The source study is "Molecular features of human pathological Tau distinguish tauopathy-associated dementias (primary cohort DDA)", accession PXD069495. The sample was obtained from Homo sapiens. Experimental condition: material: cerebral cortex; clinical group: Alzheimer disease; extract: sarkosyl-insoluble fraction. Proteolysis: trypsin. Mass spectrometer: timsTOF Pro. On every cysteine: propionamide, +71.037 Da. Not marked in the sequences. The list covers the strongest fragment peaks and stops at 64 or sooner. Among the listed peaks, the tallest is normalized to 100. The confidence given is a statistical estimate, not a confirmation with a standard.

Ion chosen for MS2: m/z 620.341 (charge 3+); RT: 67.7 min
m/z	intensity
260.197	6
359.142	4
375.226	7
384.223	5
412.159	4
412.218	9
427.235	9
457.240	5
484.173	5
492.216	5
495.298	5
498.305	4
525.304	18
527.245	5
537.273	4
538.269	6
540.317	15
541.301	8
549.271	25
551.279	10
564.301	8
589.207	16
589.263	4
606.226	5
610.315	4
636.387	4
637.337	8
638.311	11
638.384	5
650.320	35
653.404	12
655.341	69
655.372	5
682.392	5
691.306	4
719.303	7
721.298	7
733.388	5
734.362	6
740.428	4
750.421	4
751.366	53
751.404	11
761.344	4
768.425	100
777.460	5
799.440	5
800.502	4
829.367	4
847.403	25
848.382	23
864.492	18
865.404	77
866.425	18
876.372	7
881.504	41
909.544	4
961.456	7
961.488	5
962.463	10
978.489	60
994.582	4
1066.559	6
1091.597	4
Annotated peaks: 260.20 y2 | 375.23 y3 | 549.27 y4 | 650.32 y5 | 751.37 y6 | 865.40 y7 | 978.49 y8 | 1091.60 y9 | 541.30 b5 | 655.34 b6 | 768.43 b7 | 881.50 b8 | 994.58 b9 | 847.40 y7-H2O | 848.38 y7-NH3 | 961.46 y8-NH3 | 637.34 b6-H2O | 638.31 b6-NH3 | 750.42 b7-H2O | 751.40 b7-NH3 | 864.49 b8-NH3 | 740.43 a7 | 412.22 internal PSNL | 525.30 internal PSNLL | 638.38 internal PSNLLL
Likeliest peptide: DLKPSNLLLNTTCDLK
Certainty: 0.50
Alternatives: DLKPSNLLINTTCDLK (prob. 0.50)